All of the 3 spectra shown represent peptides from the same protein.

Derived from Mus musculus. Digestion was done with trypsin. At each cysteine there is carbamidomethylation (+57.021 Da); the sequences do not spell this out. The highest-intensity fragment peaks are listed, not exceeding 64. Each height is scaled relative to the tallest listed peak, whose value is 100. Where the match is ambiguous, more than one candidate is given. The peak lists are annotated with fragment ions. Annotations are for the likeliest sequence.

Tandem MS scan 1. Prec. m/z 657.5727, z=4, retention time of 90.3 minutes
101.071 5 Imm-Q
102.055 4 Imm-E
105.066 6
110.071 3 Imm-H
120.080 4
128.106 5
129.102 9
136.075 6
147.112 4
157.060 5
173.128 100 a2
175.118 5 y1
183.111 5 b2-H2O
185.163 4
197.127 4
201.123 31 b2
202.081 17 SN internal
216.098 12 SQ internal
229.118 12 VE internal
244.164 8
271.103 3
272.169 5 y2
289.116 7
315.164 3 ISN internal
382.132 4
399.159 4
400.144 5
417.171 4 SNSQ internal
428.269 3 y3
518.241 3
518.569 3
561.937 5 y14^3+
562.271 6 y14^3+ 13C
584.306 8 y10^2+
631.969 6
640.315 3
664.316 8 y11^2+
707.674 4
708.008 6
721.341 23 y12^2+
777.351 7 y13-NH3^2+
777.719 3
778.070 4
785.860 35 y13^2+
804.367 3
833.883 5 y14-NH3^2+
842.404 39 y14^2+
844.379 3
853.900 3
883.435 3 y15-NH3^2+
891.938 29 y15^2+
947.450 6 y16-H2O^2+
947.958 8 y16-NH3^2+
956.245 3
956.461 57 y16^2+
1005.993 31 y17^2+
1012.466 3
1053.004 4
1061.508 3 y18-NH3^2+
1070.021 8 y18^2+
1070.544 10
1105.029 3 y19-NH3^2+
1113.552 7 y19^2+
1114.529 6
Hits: {"SISNSQVEVLENCGHSVVMERPR": "99%"}

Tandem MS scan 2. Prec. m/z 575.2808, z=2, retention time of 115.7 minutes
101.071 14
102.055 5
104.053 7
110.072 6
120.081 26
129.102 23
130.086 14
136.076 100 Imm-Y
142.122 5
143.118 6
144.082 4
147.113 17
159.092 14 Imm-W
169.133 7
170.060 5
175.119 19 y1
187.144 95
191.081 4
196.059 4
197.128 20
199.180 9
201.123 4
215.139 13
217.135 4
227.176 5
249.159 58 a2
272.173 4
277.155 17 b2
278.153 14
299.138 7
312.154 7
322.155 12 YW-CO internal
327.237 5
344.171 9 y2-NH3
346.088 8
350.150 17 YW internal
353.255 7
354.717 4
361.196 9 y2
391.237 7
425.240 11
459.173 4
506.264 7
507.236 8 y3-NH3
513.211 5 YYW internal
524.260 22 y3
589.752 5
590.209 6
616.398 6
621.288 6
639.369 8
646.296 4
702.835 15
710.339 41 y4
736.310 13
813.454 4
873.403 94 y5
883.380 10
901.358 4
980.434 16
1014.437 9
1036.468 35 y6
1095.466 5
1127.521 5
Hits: {"IYYWYWR": "99%"}

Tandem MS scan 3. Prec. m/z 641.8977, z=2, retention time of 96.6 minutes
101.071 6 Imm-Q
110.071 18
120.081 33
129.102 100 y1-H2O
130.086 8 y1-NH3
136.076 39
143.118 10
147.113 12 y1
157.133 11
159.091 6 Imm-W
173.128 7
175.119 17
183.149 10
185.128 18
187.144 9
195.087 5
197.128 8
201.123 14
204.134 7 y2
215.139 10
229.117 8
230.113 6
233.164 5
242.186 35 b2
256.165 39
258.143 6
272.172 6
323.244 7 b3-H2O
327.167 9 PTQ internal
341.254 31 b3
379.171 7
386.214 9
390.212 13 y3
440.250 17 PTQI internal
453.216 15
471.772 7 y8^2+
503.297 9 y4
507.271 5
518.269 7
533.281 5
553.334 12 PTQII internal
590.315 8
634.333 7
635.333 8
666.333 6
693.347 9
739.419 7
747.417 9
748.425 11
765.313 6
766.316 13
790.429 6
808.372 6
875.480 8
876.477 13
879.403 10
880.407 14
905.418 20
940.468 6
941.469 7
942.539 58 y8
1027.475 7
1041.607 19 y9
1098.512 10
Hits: {"IKVPTQIIWGK": "99%"}

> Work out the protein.
Monoacylglycerol lipase ABHD6 (Abhd6, Q8R2Y0).

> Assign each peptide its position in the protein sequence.
IYYWYWR (37-43), IKVPTQIIWGK (266-276), SISNSQVEVLENCGHSVVMERPR (292-314).

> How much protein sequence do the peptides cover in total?
That is 41 of 336 residues, so 12%.